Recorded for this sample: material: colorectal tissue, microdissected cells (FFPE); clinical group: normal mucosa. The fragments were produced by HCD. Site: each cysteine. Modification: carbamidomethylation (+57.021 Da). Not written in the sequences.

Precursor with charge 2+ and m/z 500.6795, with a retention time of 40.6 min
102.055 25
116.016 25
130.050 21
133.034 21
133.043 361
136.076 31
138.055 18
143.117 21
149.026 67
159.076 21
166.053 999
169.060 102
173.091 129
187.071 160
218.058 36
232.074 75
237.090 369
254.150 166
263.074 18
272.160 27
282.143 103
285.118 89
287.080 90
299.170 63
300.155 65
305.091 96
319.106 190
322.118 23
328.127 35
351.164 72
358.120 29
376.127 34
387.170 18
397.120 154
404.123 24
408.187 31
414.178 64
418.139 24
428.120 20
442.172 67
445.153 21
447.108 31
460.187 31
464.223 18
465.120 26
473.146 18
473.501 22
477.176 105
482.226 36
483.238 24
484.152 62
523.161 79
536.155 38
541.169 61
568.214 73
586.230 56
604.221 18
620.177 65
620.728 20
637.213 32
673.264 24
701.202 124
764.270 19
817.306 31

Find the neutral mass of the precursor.
The expression (m/z − 1.00728) × 2 evaluates to 999.344 Da.

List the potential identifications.
EGICGSCAM[+15.9949] [very high]

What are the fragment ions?
y1 166.053
y2 237.090
imm(C(cam)) 133.043
int. SCA 319.106
b2 187.071
y3 397.120
y2-CH4SO 173.091
y6 701.202
y5-CH4SO 477.176
b3-H2O 282.143
b2-H2O 169.060
int. CGS 305.091
int. CGS-H2O 287.080
y5-H2O 523.161
int. CA 232.074
b4-H2O 442.172
b3 300.155
y4 484.152
y5 541.169
b6-H2O 586.230
int. CG 218.058
int. GSCA 376.127
b4 460.187
a3 272.160
int. CGSC 465.120
a1 102.055
a2 159.076
b7 764.270

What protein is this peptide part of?
Succinate dehydrogenase [ubiquinone] iron-sulfur subunit, mitochondrial (SDHB, P21912), residues 95 to 103.

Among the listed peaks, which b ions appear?
b2, b3, b4 and b7.

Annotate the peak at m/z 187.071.
The signal at m/z 187.071 corresponds to b2, namely the first 2 residues (EG), charge 1+.